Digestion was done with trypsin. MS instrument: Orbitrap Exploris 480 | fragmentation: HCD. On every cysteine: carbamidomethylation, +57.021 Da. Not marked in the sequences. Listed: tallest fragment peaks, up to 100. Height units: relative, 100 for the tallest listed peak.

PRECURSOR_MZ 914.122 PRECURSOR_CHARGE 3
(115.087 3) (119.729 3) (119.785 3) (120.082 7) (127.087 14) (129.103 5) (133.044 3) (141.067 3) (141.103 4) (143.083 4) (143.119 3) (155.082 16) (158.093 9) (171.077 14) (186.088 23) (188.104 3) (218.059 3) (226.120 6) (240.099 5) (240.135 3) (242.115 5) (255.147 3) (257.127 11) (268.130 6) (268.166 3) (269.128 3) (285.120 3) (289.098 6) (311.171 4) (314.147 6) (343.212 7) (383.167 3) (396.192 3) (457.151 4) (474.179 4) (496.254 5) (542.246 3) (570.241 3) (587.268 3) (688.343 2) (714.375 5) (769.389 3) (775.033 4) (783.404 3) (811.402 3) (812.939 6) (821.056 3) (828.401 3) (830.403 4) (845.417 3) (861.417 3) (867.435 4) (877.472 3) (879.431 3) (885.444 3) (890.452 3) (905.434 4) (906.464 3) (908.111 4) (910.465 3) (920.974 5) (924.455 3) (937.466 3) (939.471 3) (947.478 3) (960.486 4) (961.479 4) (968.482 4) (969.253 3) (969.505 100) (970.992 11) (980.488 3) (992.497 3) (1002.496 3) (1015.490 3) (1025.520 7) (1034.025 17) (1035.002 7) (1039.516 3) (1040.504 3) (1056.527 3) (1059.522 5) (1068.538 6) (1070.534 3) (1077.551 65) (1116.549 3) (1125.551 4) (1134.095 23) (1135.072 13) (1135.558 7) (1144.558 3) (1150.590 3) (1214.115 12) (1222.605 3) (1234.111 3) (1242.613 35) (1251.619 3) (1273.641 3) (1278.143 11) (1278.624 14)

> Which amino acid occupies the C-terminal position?
Arginine, written R.

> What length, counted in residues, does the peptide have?
26 residues long.

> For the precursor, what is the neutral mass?
A neutral mass of 2739.344 Da follows from (m/z − 1.00728) × 3.

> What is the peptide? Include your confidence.
1. NAAGCISEPSESTGPIIARDEIEAPR, confident

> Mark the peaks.
internal AA-CO (115.09) | internal GP-CO (127.09) | imm. C(cam) (133.04) | internal AA (143.08) | internal GP (155.08) | a2 (158.09) | b2 (186.09) | internal GC (218.06) | b3-NH3 (240.10) | y2-NH3 (255.15) | b3 (257.13) | internal GPI (268.17) | internal AGC (289.10) | b4 (314.15) | y3 (343.21) | b5-NH3 (457.15) | b5 (474.18) | b6-NH3 (570.24) | b6 (587.27) | y6 (714.38) | y7-H2O (811.40) | y15^2 (812.94) | y16^2 (877.47) | prec-H2O^3 (908.11) | y17^2 (920.97) | b19-H2O^2 (947.48) | y18-H2O^2 (960.49) | y8-NH3 (968.48) | y18^2 (969.51) | y19-NH3^2 (1025.52) | y19^2 (1034.03) | y9-NH3 (1039.52) | y9 (1056.53) | y20-H2O^2 (1068.54) | y20^2 (1077.55) | y21-NH3^2 (1125.55) | y21^2 (1134.10) | y22^2 (1214.12) | y23-NH3^2 (1234.11) | y23^2 (1242.61) | y24^2 (1278.14)

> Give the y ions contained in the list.
y3, y6, y9, y15, y16, y17, y18, y19, y20, y21, y22, y23 and y24.

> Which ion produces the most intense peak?
The peak at m/z 969.505 is y18^2: the last 18 residues (PSESTGPIIARDEIEAPR), charge 2+.

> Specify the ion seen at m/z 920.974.
You are looking at y17^2 at m/z 920.974, which corresponds to the last 17 residues (SESTGPIIARDEIEAPR), charge 2+.

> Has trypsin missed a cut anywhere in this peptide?
The number of missed sites is 1: after R19.